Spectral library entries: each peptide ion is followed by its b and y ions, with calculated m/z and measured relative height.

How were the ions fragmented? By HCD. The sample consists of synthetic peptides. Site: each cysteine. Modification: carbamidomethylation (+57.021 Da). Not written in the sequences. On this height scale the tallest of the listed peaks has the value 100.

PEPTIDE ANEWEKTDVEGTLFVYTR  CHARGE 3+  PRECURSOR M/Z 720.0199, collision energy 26
* x=685.367 int=100.0 id=y5
* x=538.298 int=40.0 id=y4
* x=956.520 int=26.6 id=y8
* x=439.230 int=26.0 id=y3
* x=798.451 int=23.5 id=y6
* x=315.130 int=13.5 id=b3
* x=1073.490 int=12.4 id=b9
* x=186.087 int=12.1 id=b2
* x=974.421 int=11.7 id=b8
* x=922.465 int=11.6 id=y15^2
* x=680.804 int=10.4 id=b12^2
* x=630.252 int=9.1 id=b5
* x=899.499 int=8.3 id=y7
* x=1085.563 int=7.6 id=y9
* x=986.986 int=6.7 id=y16^2
* x=601.770 int=6.2 id=b10^2
* x=487.714 int=5.8 id=b8^2
* x=829.425 int=4.7 id=y14^2
* x=1360.602 int=4.5 id=b12
* x=276.167 int=4.5 id=y2
* x=764.904 int=4.4 id=y13^2
* x=501.209 int=4.2 id=b4
* x=175.119 int=4.1 id=y1
* x=1259.554 int=3.6 id=b11
* x=1202.532 int=3.4 id=b10
* x=737.346 int=3.1 id=b13^2
* x=399.729 int=2.9 id=y6^2
* x=343.187 int=2.7 id=y5^2
* x=810.881 int=1.4 id=b14^2
* x=758.347 int=1.3 id=b6
* x=537.249 int=1.2 id=b9^2
* x=941.947 int=1.2 id=b16^2
* x=859.394 int=1.0 id=b7

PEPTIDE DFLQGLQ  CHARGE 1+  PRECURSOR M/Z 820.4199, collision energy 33
* x=263.103 int=100.0 id=b2
* x=147.076 int=46.9 id=y1
* x=376.187 int=32.1 id=b3
* x=561.267 int=22.3 id=b5
* x=260.160 int=16.7 id=y2
* x=445.241 int=12.9 id=y4
* x=317.182 int=7.3 id=y3
* x=504.245 int=3.1 id=b4
* x=558.325 int=2.7 id=y5
* x=674.351 int=1.9 id=b6

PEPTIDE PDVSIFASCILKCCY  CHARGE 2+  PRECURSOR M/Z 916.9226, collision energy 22
* x=630.237 int=100.0 id=y4
* x=502.142 int=76.8 id=y3
* x=1321.574 int=63.3 id=y10
* x=826.386 int=60.7 id=b14^2
* x=1203.608 int=44.5 id=b11
* x=1103.468 int=43.0 id=y8
* x=1331.703 int=41.8 id=b12
* x=342.112 int=39.2 id=y2
* x=743.321 int=34.2 id=y5
* x=1174.505 int=33.1 id=y9
* x=512.271 int=28.0 id=b5
* x=312.155 int=26.8 id=b3
* x=1090.524 int=23.8 id=b10
* x=659.340 int=22.4 id=b6
* x=1491.733 int=19.4 id=b13
* x=730.377 int=17.9 id=b7
* x=1016.436 int=16.7 id=y7
* x=817.409 int=16.4 id=b8
* x=399.187 int=15.1 id=b4
* x=1521.690 int=14.9 id=y12
* x=746.370 int=14.1 id=b13^2
* x=977.440 int=12.0 id=b9
* x=856.406 int=11.7 id=y6
* x=213.087 int=11.3 id=b2
* x=1434.658 int=8.4 id=y11
* x=810.883 int=5.6 id=y13^2

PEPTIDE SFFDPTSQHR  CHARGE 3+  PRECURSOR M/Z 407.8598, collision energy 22
* x=363.188 int=100.0 id=y6^2
* x=494.236 int=50.7 id=y8^2
* x=235.108 int=21.4 id=b2
* x=725.369 int=17.7 id=y6
* x=420.702 int=16.8 id=y7^2
* x=527.268 int=7.3 id=y4
* x=628.316 int=4.8 id=y5
* x=567.770 int=3.7 id=y9^2
* x=312.178 int=2.0 id=y2
* x=440.236 int=2.0 id=y3
* x=175.119 int=1.9 id=y1
* x=840.396 int=1.7 id=y7
* x=314.662 int=1.1 id=y5^2
* x=497.203 int=1.0 id=b4
* x=382.176 int=0.9 id=b3
* x=264.138 int=0.6 id=y4^2
* x=594.256 int=0.2 id=b5
* x=156.593 int=0.1 id=y2^2

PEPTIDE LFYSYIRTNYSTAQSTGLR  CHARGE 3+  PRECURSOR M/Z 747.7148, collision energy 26
* x=990.992 int=100.0 id=y17^2
* x=909.461 int=50.2 id=y16^2
* x=261.160 int=37.4 id=b2
* x=784.413 int=17.1 id=y14^2
* x=865.945 int=16.8 id=y15^2
* x=661.363 int=13.5 id=y6
* x=1064.526 int=10.8 id=y18^2
* x=533.304 int=10.6 id=y5
* x=920.480 int=8.1 id=y9
* x=732.400 int=8.1 id=y7
* x=175.119 int=6.2 id=y1
* x=727.871 int=5.5 id=y13^2
* x=424.223 int=4.9 id=b3
* x=511.255 int=4.2 id=b4
* x=898.436 int=3.6 id=b15^2
* x=446.272 int=3.4 id=y4
* x=674.318 int=3.0 id=b5
* x=345.224 int=2.9 id=y3
* x=1083.543 int=2.9 id=y10
* x=943.504 int=2.7 id=b7
* x=366.704 int=2.0 id=y7^2

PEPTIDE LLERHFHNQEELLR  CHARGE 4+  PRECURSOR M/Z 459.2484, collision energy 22
* x=401.287 int=100.0 id=y3
* x=574.301 int=89.3 id=y13^3
* x=435.555 int=87.2 id=b10^3
* x=536.606 int=81.4 id=y12^3
* x=530.330 int=79.6 id=y4
* x=588.307 int=57.6 id=b9^2
* x=652.828 int=51.7 id=b10^2
* x=288.203 int=50.0 id=y2
* x=478.569 int=41.5 id=b11^3
* x=392.540 int=41.0 id=b9^3
* x=717.350 int=38.7 id=b11^2
* x=524.278 int=30.4 id=b8^2
* x=659.372 int=26.7 id=y5
* x=467.256 int=18.0 id=b7^2
* x=451.241 int=15.3 id=y7^2
* x=175.119 int=13.7 id=y1
* x=512.319 int=11.0 id=b4
* x=227.175 int=5.2 id=b2
* x=493.592 int=4.7 id=y11^3
* x=796.446 int=4.0 id=b6

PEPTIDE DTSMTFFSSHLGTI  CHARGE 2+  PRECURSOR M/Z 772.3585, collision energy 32
* x=861.446 int=100.0 id=y8
* x=1008.515 int=83.9 id=y9
* x=1109.563 int=80.6 id=y10
* x=714.378 int=70.5 id=y7
* x=304.114 int=52.7 id=b3
* x=540.314 int=51.1 id=y5
* x=217.082 int=43.9 id=b2
* x=627.346 int=29.7 id=y6
* x=233.150 int=23.1 id=y2
* x=1240.603 int=22.6 id=y11
* x=536.202 int=20.3 id=b5
* x=435.154 int=16.5 id=b4
* x=1327.635 int=11.9 id=y12
* x=1311.567 int=11.9 id=b12
* x=132.102 int=11.1 id=y1
* x=683.271 int=3.9 id=b6
* x=1141.462 int=3.6 id=b10
* x=555.285 int=3.4 id=y10^2
* x=403.255 int=3.0 id=y4

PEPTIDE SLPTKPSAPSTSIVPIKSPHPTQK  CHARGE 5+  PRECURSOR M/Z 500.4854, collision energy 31
* x=566.827 int=100.0 id=y10^2
* x=201.123 int=27.3 id=b2
* x=473.272 int=27.1 id=y4
* x=378.221 int=21.4 id=y10^3
* x=616.362 int=20.3 id=y11^2
* x=707.383 int=15.9 id=y6
* x=922.510 int=15.5 id=y8
* x=794.416 int=14.5 id=y7
* x=1132.647 int=13.8 id=y10
* x=461.759 int=13.0 id=y8^2
* x=572.993 int=8.7 id=y16^3
* x=147.113 int=8.2 id=y1
* x=518.301 int=7.5 id=y9^2
* x=716.420 int=6.9 id=y13^2
* x=534.290 int=6.5 id=b11^2
* x=708.400 int=6.2 id=b21^3
* x=610.331 int=6.1 id=y5
* x=237.140 int=5.5 id=y4^2
* x=810.459 int=5.1 id=y15^2
* x=411.243 int=4.4 id=y11^3
* x=1067.573 int=4.3 id=b11
* x=858.986 int=4.1 id=y16^2
* x=376.219 int=3.9 id=y3
* x=766.943 int=3.8 id=y14^2
* x=1035.595 int=3.5 id=y9
* x=658.034 int=3.4 id=y19^3
* x=275.171 int=2.7 id=y2
* x=397.711 int=2.5 id=y7^2
* x=986.547 int=2.3 id=y19^2
* x=305.669 int=1.9 id=y5^2
* x=672.904 int=1.9 id=y12^2
* x=354.195 int=1.6 id=y6^2
* x=894.504 int=1.1 id=y17^2
* x=734.414 int=1.1 id=y21^3
* x=477.949 int=1.0 id=y13^3
* x=711.404 int=1.0 id=b7

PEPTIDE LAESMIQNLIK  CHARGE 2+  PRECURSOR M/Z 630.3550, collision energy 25
* x=185.128 int=100.0 id=b2
* x=946.539 int=91.0 id=y8
* x=1075.582 int=86.2 id=y9
* x=728.466 int=75.2 id=y6
* x=615.382 int=64.8 id=y5
* x=147.113 int=46.9 id=y1
* x=859.507 int=38.3 id=y7
* x=1146.619 int=27.9 id=y10
* x=314.171 int=27.5 id=b3
* x=487.324 int=25.7 id=y4
* x=538.294 int=20.4 id=y9^2
* x=260.197 int=20.2 id=y2
* x=532.244 int=17.1 id=b5
* x=401.203 int=15.9 id=b4
* x=1000.513 int=12.0 id=b9
* x=645.328 int=8.4 id=b6
* x=1113.597 int=7.4 id=b10
* x=573.813 int=7.0 id=y10^2
* x=473.773 int=5.0 id=y8^2
* x=773.386 int=4.7 id=b7
* x=373.281 int=4.6 id=y3
* x=430.257 int=3.8 id=y7^2
* x=887.429 int=3.7 id=b8
* x=364.737 int=1.7 id=y6^2

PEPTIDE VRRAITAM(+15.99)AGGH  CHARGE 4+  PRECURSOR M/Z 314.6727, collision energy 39
* x=156.077 int=100.0 id=y1
* x=349.227 int=35.9 id=b6^2
* x=206.643 int=26.8 id=b3^2
* x=242.161 int=26.1 id=b4^2
* x=270.120 int=23.9 id=y3
* x=213.098 int=23.8 id=y2
* x=298.703 int=13.5 id=b5^2
* x=341.157 int=13.1 id=y4
* x=384.746 int=11.5 id=b7^2
* x=697.447 int=4.8 id=b6
* x=256.177 int=3.0 id=b2
* x=483.315 int=2.9 id=b4
* x=596.399 int=1.7 id=b5
* x=412.278 int=1.7 id=b3

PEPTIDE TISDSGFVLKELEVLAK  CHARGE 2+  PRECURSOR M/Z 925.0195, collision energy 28
* x=817.954 int=100.0 id=y15^2
* x=716.924 int=49.4 id=y13^2
* x=218.150 int=39.8 id=y2
* x=1042.651 int=32.7 id=y9
* x=929.567 int=29.2 id=y8
* x=331.234 int=28.9 id=y3
* x=215.139 int=24.2 id=b2
* x=430.302 int=21.3 id=y4
* x=1141.719 int=20.8 id=y10
* x=801.472 int=20.4 id=y7
* x=147.113 int=17.9 id=y1
* x=710.372 int=17.6 id=b13^2
* x=1634.900 int=16.1 id=y15
* x=774.438 int=14.7 id=y14^2
* x=1419.737 int=11.8 id=b13
* x=759.906 int=11.7 id=b14^2
* x=1345.809 int=11.3 id=y12
* x=807.388 int=10.1 id=b8
* x=1518.805 int=9.8 id=b14
* x=708.320 int=9.4 id=b7
* x=874.496 int=8.9 id=y16^2
* x=673.408 int=8.2 id=y12^2
* x=1177.610 int=7.9 id=b11
* x=559.345 int=7.5 id=y5
* x=920.472 int=7.5 id=b9
* x=1432.841 int=7.2 id=y13
* x=672.429 int=7.1 id=y6
* x=1631.889 int=6.6 id=b15
* x=1288.787 int=6.4 id=y11
* x=1290.694 int=6.1 id=b12
* x=302.171 int=5.5 id=b3
* x=417.198 int=5.2 id=b4
* x=816.448 int=4.8 id=b15^2
* x=504.230 int=4.3 id=b5
* x=1702.926 int=4.1 id=b16
* x=561.251 int=4.0 id=b6
* x=851.967 int=3.7 id=b16^2
* x=644.897 int=3.5 id=y11^2
* x=1048.567 int=3.4 id=b10
* x=645.851 int=3.3 id=b12^2
* x=589.309 int=2.2 id=b11^2
* x=571.363 int=1.1 id=y10^2